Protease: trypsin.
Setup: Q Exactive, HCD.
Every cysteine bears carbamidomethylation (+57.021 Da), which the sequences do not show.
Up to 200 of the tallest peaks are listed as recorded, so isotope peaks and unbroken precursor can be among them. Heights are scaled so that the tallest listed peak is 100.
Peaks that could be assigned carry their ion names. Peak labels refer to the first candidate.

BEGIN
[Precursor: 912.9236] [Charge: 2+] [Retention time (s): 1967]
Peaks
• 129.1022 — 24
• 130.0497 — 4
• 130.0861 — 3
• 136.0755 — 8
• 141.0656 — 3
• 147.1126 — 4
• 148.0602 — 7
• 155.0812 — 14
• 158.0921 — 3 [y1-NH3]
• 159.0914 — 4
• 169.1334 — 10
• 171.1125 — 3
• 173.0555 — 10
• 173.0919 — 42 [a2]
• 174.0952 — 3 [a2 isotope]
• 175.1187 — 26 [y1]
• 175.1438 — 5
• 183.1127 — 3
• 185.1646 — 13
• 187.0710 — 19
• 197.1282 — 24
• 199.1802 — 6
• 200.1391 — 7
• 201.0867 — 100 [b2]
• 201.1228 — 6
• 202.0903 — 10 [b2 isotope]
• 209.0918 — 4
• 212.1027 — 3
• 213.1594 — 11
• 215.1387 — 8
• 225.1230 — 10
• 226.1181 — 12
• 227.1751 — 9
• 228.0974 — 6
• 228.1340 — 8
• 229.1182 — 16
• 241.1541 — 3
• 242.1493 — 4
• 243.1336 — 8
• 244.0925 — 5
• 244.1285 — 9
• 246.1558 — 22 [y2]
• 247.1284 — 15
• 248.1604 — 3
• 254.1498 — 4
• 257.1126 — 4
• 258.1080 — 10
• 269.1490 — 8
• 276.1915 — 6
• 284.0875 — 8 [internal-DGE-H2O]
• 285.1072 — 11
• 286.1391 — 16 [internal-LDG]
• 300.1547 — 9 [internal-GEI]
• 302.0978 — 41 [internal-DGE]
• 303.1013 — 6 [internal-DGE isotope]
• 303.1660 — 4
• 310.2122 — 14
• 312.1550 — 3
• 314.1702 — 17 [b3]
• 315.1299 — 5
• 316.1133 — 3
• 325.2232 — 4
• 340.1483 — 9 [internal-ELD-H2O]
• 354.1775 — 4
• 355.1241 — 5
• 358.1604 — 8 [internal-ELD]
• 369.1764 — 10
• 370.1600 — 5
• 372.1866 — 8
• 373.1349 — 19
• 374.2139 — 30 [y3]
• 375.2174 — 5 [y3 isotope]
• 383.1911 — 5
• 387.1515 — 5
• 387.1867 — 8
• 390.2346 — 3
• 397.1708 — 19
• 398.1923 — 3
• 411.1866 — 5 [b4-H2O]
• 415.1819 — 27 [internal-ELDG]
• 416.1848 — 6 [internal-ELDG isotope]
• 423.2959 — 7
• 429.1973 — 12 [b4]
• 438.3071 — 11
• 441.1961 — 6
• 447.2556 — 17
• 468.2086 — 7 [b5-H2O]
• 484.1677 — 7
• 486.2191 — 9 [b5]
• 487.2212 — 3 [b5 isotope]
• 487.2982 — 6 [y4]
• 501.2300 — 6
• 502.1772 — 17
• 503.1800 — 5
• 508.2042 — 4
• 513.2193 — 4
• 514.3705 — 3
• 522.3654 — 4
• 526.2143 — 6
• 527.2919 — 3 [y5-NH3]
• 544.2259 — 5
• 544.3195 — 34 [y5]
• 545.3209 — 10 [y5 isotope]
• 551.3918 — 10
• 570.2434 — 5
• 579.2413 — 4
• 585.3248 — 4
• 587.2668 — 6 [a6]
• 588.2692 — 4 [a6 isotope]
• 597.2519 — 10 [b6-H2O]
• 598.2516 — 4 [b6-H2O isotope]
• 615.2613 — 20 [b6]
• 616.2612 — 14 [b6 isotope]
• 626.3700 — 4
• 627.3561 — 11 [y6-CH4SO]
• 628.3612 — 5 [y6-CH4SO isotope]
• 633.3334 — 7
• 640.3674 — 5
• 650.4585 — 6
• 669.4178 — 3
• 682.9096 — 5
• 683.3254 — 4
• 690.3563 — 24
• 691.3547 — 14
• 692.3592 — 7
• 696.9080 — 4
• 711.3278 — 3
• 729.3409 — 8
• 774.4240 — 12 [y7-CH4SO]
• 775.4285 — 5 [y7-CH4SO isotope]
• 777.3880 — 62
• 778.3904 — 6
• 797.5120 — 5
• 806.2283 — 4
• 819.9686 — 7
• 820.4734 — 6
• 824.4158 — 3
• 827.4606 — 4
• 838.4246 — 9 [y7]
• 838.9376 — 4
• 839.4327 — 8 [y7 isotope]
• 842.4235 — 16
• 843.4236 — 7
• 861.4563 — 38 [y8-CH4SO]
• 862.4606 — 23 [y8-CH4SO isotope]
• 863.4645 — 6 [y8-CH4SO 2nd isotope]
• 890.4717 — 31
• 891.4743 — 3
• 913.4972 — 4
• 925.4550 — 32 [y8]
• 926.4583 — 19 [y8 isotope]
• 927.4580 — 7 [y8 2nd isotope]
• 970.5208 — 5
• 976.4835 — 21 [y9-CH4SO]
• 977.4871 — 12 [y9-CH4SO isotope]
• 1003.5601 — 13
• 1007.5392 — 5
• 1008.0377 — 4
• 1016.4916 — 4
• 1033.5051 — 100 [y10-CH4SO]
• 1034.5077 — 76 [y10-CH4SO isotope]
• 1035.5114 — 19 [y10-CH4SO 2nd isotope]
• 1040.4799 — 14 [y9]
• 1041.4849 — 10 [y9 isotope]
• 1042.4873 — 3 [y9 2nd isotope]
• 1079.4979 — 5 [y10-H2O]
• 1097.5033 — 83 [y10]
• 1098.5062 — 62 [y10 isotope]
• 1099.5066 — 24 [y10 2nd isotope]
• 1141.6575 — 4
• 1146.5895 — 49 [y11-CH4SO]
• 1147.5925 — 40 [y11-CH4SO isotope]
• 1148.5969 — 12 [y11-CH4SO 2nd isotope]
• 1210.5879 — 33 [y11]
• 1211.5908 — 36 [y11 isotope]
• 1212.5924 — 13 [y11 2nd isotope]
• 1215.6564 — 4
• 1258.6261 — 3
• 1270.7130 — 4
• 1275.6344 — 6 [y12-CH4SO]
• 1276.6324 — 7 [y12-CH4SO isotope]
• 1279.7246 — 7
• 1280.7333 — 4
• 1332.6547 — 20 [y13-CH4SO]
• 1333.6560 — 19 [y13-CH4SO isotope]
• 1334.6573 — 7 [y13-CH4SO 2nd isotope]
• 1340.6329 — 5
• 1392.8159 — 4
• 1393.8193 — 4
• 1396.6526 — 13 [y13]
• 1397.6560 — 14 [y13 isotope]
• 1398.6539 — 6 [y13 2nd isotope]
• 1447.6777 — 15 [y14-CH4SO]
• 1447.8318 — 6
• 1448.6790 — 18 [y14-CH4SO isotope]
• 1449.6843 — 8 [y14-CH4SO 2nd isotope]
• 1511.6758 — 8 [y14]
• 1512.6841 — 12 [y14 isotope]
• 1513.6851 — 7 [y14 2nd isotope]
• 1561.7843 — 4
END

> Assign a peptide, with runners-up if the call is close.
AELDGEIGDSFM[Oxidation]GLQAR
Certainty: high